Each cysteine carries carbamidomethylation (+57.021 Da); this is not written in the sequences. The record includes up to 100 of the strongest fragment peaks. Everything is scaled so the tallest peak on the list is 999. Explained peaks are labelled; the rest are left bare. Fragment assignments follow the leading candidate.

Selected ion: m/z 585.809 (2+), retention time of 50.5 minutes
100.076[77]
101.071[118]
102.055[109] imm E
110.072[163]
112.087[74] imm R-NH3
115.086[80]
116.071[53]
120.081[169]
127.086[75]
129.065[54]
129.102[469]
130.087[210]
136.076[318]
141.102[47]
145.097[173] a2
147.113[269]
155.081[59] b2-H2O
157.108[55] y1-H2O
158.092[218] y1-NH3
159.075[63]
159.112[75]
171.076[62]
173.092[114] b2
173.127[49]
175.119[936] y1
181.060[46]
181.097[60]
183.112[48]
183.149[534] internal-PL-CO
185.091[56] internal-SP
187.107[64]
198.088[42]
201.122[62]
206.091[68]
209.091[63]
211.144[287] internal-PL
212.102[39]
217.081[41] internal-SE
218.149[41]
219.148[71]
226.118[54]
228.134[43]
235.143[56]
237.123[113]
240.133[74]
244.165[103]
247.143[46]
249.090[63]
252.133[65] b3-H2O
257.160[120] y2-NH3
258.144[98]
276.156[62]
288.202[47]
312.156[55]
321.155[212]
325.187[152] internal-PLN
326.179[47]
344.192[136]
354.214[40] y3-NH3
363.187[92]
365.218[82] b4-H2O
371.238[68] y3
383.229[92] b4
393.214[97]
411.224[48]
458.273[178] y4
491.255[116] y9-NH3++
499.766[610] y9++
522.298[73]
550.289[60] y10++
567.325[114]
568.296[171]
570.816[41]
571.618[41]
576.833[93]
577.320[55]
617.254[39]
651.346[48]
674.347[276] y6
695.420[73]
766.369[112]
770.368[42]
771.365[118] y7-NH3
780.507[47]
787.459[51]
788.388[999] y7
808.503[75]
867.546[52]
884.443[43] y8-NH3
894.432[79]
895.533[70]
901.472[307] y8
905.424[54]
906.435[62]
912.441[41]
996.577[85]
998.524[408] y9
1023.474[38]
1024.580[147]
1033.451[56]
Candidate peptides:
1) ATPLNSESPVR [0.99]
Chemical formula: C49H83N15O18
Theoretical neutral mass: 1169.6041 Da
Intensity explained: 51%
Cleavages seen: 8 of 10
Source protein: C2 domain-containing protein 2 (C2cd2, E9Q3C1)
Residues whose order the peaks leave open: S6-E7, P9-V10
Probable second peptide in the scan: LNRPLTLSEK (2+, m/z 585.84): 147.11 y1, 228.13 b2, 276.16 y2, 363.19 y3, 577.32 y5, 695.42 b6, 787.46 y7, 808.50 b7, 895.53 b8, 1024.58 b9

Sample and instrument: The sample analysed here came from Mus musculus. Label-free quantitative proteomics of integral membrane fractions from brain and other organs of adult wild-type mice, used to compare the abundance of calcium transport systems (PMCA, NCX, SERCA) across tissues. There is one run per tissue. Digestion: trypsin.